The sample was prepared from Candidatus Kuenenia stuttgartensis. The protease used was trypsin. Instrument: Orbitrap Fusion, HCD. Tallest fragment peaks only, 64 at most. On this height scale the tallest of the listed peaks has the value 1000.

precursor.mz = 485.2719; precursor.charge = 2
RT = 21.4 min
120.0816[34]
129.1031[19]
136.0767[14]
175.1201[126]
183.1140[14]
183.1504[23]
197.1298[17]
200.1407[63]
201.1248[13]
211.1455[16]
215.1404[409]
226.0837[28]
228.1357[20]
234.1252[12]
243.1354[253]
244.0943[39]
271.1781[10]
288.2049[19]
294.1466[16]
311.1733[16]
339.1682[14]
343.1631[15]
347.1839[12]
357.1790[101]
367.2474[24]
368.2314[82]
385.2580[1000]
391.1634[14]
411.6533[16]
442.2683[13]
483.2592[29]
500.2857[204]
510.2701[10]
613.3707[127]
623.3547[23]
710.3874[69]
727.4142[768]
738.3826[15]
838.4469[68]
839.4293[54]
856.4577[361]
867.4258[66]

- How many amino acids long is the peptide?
  Residues: 8.

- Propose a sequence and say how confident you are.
  IENIDPLR 0.99

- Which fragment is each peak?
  {"y1": 175.1201, "int(PL-28)": 183.1504, "int(NI-28)": 200.1407, "int(PL)": 211.1455, "a2": 215.1404, "int(EN-18)": 226.0837, "int(NI)": 228.1357, "b2": 243.1354, "int(EN)": 244.0943, "y2-17": 271.1781, "y2": 288.2049, "b3-18": 339.1682, "int(NID)": 343.1631, "b3": 357.1790, "y3-18": 367.2474, "y3-17": 368.2314, "y3": 385.2580, "y4-17": 483.2592, "y4": 500.2857, "y5": 613.3707, "y6-17": 710.3874, "y6": 727.4142, "y7-18": 838.4469, "y7-17": 839.4293, "y7": 856.4577}